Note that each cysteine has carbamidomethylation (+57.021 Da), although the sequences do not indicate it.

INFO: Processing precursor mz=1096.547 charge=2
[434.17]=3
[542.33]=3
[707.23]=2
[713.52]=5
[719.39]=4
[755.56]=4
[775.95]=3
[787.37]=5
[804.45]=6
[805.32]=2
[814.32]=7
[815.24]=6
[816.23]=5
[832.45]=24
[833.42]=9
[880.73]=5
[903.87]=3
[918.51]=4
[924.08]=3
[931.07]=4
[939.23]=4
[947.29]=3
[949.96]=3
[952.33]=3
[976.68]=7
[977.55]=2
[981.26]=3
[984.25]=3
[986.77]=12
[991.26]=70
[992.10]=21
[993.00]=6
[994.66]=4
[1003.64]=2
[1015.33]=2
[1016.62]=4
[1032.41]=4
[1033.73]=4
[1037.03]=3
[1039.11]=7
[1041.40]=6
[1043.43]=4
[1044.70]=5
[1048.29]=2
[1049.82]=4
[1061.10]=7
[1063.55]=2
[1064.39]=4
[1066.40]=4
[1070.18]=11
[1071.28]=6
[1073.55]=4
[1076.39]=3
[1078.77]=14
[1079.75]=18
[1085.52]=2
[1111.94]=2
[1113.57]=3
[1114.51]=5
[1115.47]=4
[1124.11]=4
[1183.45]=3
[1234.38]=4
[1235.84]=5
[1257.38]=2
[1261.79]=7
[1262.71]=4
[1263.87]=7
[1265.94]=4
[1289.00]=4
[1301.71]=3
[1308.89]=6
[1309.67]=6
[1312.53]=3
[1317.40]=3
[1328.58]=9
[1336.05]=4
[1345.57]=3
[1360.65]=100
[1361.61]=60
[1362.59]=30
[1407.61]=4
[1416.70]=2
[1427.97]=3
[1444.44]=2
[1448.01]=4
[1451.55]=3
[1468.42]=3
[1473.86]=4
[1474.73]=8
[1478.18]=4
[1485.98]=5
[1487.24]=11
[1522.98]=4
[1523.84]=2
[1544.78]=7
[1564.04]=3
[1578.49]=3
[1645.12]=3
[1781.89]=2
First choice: GLAGYWAIPAESPTAMVGSWK (confidence 90%)
PTMs: none
Chemical formula: C102H150N24O28S
Calculated mass: 2191.0772 Da
Matched intensity: 30%
Cleavages seen: 4 of 20
Source protein: 4-alpha-glucanotransferase (KP509_08G046700, A0A8T2UA62)
Order taken from the database: G1-W6, P9-E11, S12-K21
Assignments:
  1063.55 y10
  1360.65 y13
  1544.78 y15
  719.39 b7
  832.45 b8
  434.17 a5
  804.45 a8
  833.42 b8 isotope
  1361.61 y13 isotope

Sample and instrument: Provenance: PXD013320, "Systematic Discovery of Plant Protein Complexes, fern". The sample comes from Ceratopteris richardii. Frozen fronds powdered, extracted in Tris/NaCl/NP40 buffer, fractionated by SEC (BioSep SEC-s4000), SP3 bead digestion with trypsin, C18 desalting, Orbitrap Fusion data-dependent CID, 75 min gradient. Conditions of this sample: run type: fraction series; material: frond extract; extract: native extract, size exclusion chromatography. The digestion used trypsin. What were the spectra measured on? Orbitrap Fusion. Fragment tolerance: 0.5 m/z.